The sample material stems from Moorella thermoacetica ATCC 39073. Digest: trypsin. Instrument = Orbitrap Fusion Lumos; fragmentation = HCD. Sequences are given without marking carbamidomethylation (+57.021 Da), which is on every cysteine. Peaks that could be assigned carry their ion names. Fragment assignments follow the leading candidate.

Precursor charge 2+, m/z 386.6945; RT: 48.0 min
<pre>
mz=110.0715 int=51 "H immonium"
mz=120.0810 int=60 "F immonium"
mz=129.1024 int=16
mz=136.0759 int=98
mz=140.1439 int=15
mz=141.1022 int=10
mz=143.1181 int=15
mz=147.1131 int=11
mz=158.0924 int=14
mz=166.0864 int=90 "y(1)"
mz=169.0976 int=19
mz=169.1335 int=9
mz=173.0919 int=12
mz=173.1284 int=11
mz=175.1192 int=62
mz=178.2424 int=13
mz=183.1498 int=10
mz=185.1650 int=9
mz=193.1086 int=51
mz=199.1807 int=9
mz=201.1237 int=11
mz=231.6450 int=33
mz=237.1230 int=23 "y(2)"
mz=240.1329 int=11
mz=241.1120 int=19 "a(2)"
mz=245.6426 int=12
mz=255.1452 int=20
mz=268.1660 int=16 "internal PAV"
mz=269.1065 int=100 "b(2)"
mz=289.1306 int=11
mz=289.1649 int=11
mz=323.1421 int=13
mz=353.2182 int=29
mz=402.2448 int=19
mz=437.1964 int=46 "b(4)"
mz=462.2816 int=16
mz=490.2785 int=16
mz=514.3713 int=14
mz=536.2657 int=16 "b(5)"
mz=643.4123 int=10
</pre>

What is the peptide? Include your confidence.
HMPAVAF
Assignment confidence: 90%

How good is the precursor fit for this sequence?
Calculated m/z 386.6942 implies an error of +0.9 ppm.

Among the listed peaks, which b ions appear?
b2, b4 and b5.